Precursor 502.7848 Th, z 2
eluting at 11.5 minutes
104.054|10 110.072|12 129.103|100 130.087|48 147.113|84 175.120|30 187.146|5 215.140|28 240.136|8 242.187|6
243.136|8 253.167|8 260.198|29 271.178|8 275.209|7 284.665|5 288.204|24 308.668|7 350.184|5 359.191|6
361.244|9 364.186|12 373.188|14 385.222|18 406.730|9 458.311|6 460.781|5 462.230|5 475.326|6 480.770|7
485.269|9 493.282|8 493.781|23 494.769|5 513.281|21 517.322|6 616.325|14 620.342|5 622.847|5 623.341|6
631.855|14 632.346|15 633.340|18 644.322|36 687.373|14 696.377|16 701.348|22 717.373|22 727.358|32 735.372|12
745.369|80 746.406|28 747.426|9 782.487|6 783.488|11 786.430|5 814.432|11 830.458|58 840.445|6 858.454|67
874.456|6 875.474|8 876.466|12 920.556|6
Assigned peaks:
imm(M)	104.054
y1-H2O	129.103
y1-NH3	130.087
y1	147.113
int. TL-CO	187.146
int. TL	215.140
y2-H2O	242.187
b2-NH3	253.167
y2	260.198
y3	361.244
b6-H2O++	364.186
b6++	373.188
b3	385.222
parent-H2O++	493.781
b4	513.281
a5	616.325
y5	620.342
b5	644.322
a6	717.373
b6-H2O	727.358
y6	735.372
b6	745.369
a7	830.458
b7-H2O	840.445
b7	858.454
y7-NH3	874.456
ID: IRDQMTLK
Probability correct: 0.99
Elemental formula: C42H77N13O13S; Calculated monoisotopic mass: 1003.5485 Da; Share of listed intensity explained: 66%; Backbone bonds with an ion: 6 of 7; Source protein: Large ribosomal subunit protein uL10 (rpl10, Q6M0L1); Location: 51-58; Organism: Methanococcus maripaludis; Observed mass: 1003.555 Da

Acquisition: Organisms in this study: Nitratidesulfovibrio vulgaris str. Hildenborough and Methanococcus maripaludis S2. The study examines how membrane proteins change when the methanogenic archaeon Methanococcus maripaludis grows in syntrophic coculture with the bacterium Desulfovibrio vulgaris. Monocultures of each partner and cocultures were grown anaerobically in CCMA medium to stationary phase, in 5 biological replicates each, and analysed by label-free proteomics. Sample conditions: material: whole cells; medium: CCMA medium, anaerobic, 37 °C; time: stationary phase. Enzyme: trypsin. Instrument: Orbitrap Exploris 480 (fragmentation by HCD).